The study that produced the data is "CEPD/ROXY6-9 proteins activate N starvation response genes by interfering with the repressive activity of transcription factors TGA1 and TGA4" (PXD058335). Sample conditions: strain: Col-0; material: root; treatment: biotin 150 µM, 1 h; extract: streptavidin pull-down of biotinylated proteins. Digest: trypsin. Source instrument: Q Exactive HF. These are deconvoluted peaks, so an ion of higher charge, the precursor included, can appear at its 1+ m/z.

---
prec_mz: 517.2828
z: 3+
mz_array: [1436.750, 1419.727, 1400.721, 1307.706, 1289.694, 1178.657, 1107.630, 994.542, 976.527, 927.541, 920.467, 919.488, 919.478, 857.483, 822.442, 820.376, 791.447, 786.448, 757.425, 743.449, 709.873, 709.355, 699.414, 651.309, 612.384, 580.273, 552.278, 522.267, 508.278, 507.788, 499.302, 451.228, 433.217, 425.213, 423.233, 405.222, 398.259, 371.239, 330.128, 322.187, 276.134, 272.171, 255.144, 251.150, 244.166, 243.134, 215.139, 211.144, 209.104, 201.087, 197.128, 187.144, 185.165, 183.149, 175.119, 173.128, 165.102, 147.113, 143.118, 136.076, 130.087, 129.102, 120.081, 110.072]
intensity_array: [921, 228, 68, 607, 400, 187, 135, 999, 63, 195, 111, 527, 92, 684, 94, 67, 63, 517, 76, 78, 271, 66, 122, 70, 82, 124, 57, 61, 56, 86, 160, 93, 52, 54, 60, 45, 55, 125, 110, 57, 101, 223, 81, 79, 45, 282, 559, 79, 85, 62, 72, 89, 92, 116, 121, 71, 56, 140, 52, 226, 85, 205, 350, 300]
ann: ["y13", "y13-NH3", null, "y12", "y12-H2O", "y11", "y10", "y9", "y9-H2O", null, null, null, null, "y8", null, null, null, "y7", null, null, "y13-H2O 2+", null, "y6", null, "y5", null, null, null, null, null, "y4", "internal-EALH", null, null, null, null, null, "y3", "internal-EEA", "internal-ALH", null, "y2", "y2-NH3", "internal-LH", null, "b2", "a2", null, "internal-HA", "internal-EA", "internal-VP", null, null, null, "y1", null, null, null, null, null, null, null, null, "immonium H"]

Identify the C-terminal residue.
Arginine, written R.

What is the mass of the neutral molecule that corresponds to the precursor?
In daltons, 1548.827, from (m/z − 1.00728) × 3.

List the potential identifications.
IEEALHASSLQVPR
Confidence: confident

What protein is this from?
GTPase LSG1-2 (LSG1-2, Q9SJF1), residues 96 to 109 (shared; other genes: 3).